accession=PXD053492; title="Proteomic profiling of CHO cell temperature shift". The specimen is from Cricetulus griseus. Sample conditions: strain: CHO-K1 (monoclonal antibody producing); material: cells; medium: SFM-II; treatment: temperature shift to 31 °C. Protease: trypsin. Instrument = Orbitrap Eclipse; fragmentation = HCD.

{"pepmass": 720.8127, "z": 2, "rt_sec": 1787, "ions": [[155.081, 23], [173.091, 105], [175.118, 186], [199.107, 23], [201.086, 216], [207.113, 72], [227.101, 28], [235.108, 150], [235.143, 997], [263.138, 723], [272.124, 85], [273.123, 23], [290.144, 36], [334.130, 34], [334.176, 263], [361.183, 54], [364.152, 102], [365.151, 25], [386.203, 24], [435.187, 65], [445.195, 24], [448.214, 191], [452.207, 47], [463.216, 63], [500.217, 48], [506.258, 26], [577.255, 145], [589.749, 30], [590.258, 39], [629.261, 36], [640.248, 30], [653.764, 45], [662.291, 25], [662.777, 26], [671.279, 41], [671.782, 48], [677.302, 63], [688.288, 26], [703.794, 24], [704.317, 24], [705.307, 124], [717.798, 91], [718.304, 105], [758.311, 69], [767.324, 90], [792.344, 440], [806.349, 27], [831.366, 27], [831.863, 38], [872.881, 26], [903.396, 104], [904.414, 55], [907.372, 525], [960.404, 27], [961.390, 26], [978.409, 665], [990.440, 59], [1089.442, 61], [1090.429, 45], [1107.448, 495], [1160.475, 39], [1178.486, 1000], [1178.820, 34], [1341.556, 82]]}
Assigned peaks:
175.118: y1 +R
290.144: y2 +D
361.183: y3 +A
448.214: y4 +S
577.255: y5 +E
705.307: y6 +Q
792.344: y7 +S
907.372: y8 +D
978.409: y9 +A
1107.448: y10 +E
1178.486: y11 +A
589.749: y11(2+)
1341.556: y12 +Y
671.279: y12(2+)
263.138: b2 +VY
334.176: b3 +A
463.216: b4 +E
273.123: y2-NH3
688.288: y6-NH3
960.404: y9-H2O
961.390: y9-NH3
1089.442: y10-H2O
1090.429: y10-NH3
1160.475: y11-H2O
718.304: b7-H2O
235.143: a2
173.091: AE-CO internal
201.086: AE internal
207.113: YA-CO internal
235.108: YA internal
272.124: AEA internal
364.152: YAE internal
435.187: YAEA internal
671.782: y12(2+) M+1
Best match: VYAEADSQESADR (99%)
Molecular formula: C58H89N17O26 | Monoisotopic mass: 1439.6165 Da | Backbone bonds with an ion: 12 of 12 | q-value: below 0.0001 | Protein: Phosphoacetylglucosamine mutase (Pgm3, G3GTC9) | Residues: 506-518 | Precursor neutral mass: 1439.611 Da